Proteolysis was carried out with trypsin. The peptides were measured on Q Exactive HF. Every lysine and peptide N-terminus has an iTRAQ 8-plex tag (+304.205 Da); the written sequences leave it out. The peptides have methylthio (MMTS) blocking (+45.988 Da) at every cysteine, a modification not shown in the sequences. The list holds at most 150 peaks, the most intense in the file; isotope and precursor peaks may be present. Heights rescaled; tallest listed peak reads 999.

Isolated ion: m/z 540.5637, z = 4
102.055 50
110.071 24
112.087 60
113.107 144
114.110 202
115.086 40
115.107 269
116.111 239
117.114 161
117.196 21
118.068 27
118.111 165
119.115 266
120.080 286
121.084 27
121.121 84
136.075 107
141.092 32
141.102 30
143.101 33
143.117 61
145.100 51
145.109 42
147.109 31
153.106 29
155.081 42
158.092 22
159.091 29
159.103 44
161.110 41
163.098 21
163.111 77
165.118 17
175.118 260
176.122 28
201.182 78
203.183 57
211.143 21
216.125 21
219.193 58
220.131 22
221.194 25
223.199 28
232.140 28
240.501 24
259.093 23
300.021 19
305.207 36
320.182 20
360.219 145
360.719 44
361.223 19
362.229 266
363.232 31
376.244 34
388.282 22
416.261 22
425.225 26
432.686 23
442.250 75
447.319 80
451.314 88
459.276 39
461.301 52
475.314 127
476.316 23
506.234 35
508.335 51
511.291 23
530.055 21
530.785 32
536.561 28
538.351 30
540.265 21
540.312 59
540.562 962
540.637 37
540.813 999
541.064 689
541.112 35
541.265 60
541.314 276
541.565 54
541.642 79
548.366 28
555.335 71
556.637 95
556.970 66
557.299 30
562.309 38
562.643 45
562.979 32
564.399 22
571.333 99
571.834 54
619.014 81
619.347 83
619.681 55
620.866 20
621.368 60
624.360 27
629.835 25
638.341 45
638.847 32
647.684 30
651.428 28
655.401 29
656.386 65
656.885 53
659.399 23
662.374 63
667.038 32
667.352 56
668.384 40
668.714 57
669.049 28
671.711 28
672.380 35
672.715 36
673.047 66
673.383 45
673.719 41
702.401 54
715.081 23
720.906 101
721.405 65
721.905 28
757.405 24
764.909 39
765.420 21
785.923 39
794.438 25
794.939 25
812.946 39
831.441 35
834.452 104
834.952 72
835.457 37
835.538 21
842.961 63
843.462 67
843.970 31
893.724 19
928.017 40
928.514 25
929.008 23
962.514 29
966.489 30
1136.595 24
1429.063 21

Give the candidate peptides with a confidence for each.
GIPGVRQEVAEFIQRR
Confidence in the match: very strong

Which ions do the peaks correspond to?
102.055,E immonium
112.087,R-NH3 immonium
113.107,reporter
114.110,reporter
115.107,reporter
116.111,reporter
117.114,reporter
118.111,reporter
119.115,reporter
121.121,reporter
158.092,y1-NH3+
175.118,y1+
176.122,y1+ isotope
360.219,y5++
360.719,y5++ isotope
361.223,y5++ 2nd isotope
362.229,b1+
363.232,b1+ isotope
442.250,y3-NH3+
447.319,a2+
459.276,y3+
475.314,b2+
476.316,b2+ isotope
540.562,p++++
540.813,p++++ isotope
541.064,p++++ 2nd isotope
541.314,p++++ 3rd isotope
555.335,y4-NH3+
562.309,y14+++
562.643,y14+++ isotope
562.979,y14+++ 2nd isotope
571.333,b8++
571.834,b8++ isotope
620.866,b9++
638.341,y10++
638.847,y10++ isotope
656.386,b10++
656.885,b10++ isotope
662.374,b15+++
667.352,internal-PGVRQE
702.401,y5-NH3+
720.906,b11++
721.405,b11++ isotope
721.905,b11++ 2nd isotope
757.405,y12-NH3++
785.923,b12-NH3++
794.438,b12++
794.939,b12++ isotope
831.441,y6-NH3+
834.452,y14-NH3++
834.952,y14-NH3++ isotope
835.457,y14-NH3++ 2nd isotope
842.961,y14++
843.462,y14++ isotope
843.970,y14++ 2nd isotope